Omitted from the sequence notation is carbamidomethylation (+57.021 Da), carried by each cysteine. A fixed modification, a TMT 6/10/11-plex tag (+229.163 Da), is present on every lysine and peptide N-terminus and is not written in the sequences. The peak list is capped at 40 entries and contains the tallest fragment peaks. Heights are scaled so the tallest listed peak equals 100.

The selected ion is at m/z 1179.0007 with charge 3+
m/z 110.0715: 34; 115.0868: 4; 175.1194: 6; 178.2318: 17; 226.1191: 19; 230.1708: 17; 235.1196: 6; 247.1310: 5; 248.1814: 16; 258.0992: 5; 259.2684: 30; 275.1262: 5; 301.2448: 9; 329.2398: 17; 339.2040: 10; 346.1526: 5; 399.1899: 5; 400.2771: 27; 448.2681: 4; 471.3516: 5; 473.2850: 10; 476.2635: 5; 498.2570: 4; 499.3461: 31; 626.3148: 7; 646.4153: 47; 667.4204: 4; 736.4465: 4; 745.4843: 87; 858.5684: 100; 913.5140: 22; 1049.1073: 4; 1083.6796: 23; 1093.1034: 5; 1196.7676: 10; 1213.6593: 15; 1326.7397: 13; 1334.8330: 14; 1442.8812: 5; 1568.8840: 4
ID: VAVFVLPQIHHPETAVQIISNVPTLENAIR
Estimated confidence: 90%
PTMs: only the fixed ones
Molecular formula: C159[13C]4H265N42[15N]O44
Calculated mass: 3533.9925 Da
Error: -3.5 ppm
Intensity explained: 82%
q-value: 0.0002
Observed mass: 3533.980 Da
Stretches of unproven order: P7-Q8, H11-I18, S20-V22, P23-E26, N27-I29
Fragment ions: 110.0715 is imm H, 175.1194 is y1, 226.1191 is internal-PQ, 230.1708 is whole tag, 235.1196 is internal-HP, 247.1310 is internal-HH-CO, 275.1262 is internal-HH, 301.2448 is a1, 329.2398 is b1, 339.2040 is internal-LPQ, 399.1899 is internal-PETA, 400.2771 is b2, 471.3516 is a3, 473.2850 is y4, 476.2635 is internal-PQIH, 498.2570 is internal-PETAV, 499.3461 is b3, 626.3148 is internal-PETAVQ, 646.4153 is b4, 667.4204 is b10²⁺, 745.4843 is b5, 858.5684 is b6, 913.5140 is y8, 1083.6796 is b8, 1196.7676 is b9, 1213.6593 is y11, 1326.7397 is y12

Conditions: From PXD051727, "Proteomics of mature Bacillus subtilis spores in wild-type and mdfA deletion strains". The sample derives from Bacillus subtilis PY79. Sample conditions: strain: PY79; material: mature spores; extract: high pH reversed-phase peptide fraction; fraction: 8. Proteolytic enzyme: trypsin. Run on Orbitrap Fusion.